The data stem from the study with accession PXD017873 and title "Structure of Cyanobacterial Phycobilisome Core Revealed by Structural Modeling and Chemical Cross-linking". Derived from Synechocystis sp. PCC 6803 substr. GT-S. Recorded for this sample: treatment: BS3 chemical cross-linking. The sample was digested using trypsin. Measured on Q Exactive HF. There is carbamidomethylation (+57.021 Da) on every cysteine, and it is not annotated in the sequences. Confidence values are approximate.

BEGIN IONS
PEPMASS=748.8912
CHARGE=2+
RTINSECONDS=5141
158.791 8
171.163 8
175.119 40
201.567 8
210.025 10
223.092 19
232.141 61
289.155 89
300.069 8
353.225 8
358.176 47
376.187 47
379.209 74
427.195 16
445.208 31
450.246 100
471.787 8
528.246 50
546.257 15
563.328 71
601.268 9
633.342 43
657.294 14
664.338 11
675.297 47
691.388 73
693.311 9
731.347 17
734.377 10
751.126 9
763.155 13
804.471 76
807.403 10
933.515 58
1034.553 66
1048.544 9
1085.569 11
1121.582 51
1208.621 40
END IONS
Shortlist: {"[Formyl]-FLSSTELQIAFGR": 0.90}
Mass error: +0.5 ppm; Share of listed intensity explained: 73%; Bond coverage: 11 of 12; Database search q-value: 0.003; Source protein: C-phycocyanin alpha subunit (cpcA, Q54715); Position in protein: 18-30; Precursor neutral mass: 1495.768 Da; Residues the ladder does not order: F1-L2
Ions assigned:
* 175.119 = y1
* 232.141 = y2
* 379.209 = y3
* 450.246 = y4
* 563.328 = y5
* 691.388 = y6
* 804.471 = y7
* 933.515 = y8
* 1034.553 = y9
* 1208.621 = y11
* 289.155 = b2
* 376.187 = b3
* 693.311 = b6
* 358.176 = b3-H2O
* 445.208 = b4-H2O
* 546.257 = b5-H2O
* 675.297 = b6-H2O